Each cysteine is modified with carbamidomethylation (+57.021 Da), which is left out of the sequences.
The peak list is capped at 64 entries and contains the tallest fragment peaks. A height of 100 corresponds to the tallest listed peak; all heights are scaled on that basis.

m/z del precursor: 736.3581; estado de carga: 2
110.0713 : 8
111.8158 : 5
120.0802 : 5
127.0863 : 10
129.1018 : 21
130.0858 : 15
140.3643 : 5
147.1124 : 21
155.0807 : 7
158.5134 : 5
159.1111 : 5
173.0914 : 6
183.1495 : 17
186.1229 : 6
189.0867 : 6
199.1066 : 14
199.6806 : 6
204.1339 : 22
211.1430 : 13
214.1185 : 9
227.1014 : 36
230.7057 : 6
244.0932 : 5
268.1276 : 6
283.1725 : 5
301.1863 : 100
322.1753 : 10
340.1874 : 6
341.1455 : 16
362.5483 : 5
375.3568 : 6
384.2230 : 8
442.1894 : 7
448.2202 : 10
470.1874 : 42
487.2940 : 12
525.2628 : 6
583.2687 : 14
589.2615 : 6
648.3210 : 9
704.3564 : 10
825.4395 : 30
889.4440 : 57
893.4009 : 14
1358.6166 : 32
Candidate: IPENEPGSSIM(ox)PGK [low, 60%]; LPENEPGSSIM(ox)PGK [low, 40%]
Neutral mass: 1470.702 Da
Assignments under the best match:
internal PG-CO: 127.0863
y1-H2O: 129.1018
y1-NH3: 130.0858
y1: 147.1124
internal PG: 155.0807
a2: 183.1495
y2-H2O: 186.1229
internal PE-CO: 199.1066
y2: 204.1339
b2: 211.1430
internal PE: 227.1014
internal EN: 244.0932
y3: 301.1863
b3-H2O: 322.1753
b3: 340.1874
internal PEN: 341.1455
y4-CH4SO: 384.2230
y4: 448.2202
internal PENE: 470.1874
b5: 583.2687
internal PGSSIM(ox): 589.2615
prec-CH4SO++: 704.3564
y9-CH4SO: 825.4395
y9: 889.4440
b9-H2O: 893.4009
y13: 1358.6166

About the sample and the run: Protease for the digest: trypsin. Tandem mass spectra were obtained on Q Exactive. Charge deconvolution was applied to those fragments whose charge was readable.